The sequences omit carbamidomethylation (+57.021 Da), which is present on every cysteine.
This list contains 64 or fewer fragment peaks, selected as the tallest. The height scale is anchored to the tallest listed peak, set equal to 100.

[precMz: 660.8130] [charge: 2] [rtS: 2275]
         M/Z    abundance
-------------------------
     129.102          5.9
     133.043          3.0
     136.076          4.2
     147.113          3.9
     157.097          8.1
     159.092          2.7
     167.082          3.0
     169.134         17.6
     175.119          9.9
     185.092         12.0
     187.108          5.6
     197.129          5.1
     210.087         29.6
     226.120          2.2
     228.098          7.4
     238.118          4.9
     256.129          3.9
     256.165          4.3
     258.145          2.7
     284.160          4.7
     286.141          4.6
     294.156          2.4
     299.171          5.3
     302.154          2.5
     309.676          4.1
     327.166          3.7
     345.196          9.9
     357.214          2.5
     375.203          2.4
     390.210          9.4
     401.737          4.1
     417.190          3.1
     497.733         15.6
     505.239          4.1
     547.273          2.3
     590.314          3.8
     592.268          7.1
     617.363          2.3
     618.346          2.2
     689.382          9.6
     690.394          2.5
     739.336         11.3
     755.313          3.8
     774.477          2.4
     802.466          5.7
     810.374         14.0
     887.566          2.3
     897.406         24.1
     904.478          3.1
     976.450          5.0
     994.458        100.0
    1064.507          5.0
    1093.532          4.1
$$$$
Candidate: [Carbamyl]-SPVPSAFSDQSR
Probability correct: 99%
Monoisotopic mass: 1319.6106 Da
Matched intensity: 73%
Taxon: Homo sapiens
Observed mass: 1319.611 Da
Residues whose order the peaks leave open: S1-P2, Q10-S11
Ions assigned:
994.458: y9
210.087: b2-H2O
897.406: y8
169.134: internal-PV-CO
497.733: y9^2
810.374: y7
185.092: internal-PS
739.336: y6
175.119: y1
390.210: y3
157.097: internal-PS-CO
228.098: b2
592.268: y5
299.171: a3
197.129: internal-PV
976.450: y9-H2O
238.118: internal-PSA-H2O
284.160: internal-VPS
1093.532: y10
505.239: y4
256.129: internal-PSA
327.166: b3
167.082: internal-PS-H2O

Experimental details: Sample source (organism): Homo sapiens. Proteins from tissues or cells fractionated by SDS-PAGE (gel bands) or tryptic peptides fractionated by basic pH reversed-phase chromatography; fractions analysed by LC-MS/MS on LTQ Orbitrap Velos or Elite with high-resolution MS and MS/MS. Experimental condition: clinical group: histologically normal; time: adult; material: monocytes; extract: basic reversed-phase peptide fractionation; method: basic reversed-phase fractionation, LTQ Orbitrap Elite; fraction: 17. Peptides were generated by digestion with trypsin. Tandem mass spectra were obtained by HCD.